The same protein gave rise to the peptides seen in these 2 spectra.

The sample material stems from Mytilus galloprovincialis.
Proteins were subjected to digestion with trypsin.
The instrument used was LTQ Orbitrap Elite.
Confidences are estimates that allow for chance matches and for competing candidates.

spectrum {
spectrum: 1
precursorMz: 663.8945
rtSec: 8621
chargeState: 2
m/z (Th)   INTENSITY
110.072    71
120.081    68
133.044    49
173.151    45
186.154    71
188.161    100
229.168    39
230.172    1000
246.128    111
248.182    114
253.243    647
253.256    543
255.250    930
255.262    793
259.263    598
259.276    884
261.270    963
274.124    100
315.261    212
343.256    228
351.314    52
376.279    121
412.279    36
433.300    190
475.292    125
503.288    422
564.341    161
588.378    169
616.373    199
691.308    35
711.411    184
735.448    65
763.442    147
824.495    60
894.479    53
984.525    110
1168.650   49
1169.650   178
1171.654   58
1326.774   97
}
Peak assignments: 120.081 imm F | 133.044 imm C(cam) | 230.172 cleaved tag | 315.261 a(1) | 343.256 b(1) | 376.279 y(1) | 433.300 y(2) | 475.292 a(2) | 503.288 b(2) | 564.341 y(3) | 588.378 a(3) | 616.373 b(3) | 711.411 y(4) | 735.448 a(4) | 763.442 b(4) | 824.495 y(5) | 894.479 b(5) | 984.525 y(6) | 1326.774 prec
Candidate peptides:
  [+229.1629]-LC[+57.0215]IFMGK[+229.1629]: 0.99

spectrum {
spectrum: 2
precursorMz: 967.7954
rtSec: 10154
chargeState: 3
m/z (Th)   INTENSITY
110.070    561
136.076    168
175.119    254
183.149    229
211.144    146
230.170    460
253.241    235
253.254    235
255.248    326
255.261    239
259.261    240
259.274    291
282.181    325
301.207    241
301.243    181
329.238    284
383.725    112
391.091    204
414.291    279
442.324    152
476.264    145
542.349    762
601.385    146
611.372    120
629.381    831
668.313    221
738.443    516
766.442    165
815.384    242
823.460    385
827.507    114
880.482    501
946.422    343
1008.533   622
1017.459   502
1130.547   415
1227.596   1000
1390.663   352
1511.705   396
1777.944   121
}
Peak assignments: 110.070 imm H | 136.076 imm Y | 175.119 y(1) | 183.149 internal PL-CO | 211.144 internal PL | 230.170 cleaved tag | 282.181 internal PLA | 301.207 b(1) | 383.725 b(5) 2+ | 391.091 internal C[+57.0215]DD | 414.291 b(2) | 476.264 b(8) 2+ | 542.349 b(3) | 601.385 a(4) | 611.372 b(4)-H2O | 629.381 b(4) | 668.313 y(5) | 738.443 a(5) | 766.442 b(5) | 815.384 y(6) | 823.460 b(6) | 880.482 b(7) | 946.422 y(7) | 1008.533 b(9) | 1017.459 y(8) | 1130.547 y(9) | 1227.596 y(10) | 1390.663 y(11) | 1511.705 b(13)
Candidate peptides:
  [+229.1629]-AIQSHGGAGLC[+57.0215]DDYPLAMFYSWGR: 0.99

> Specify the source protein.
Acyl-CoA dehydrogenase family member 10 (MGAL_10B045120, A0A8B6H501).

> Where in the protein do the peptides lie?
LCIFMGK (209-215), AIQSHGGAGLCDDYPLAMFYSWGR (383-406).

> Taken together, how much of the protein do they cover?
In residues: 31 of 471, or 7%.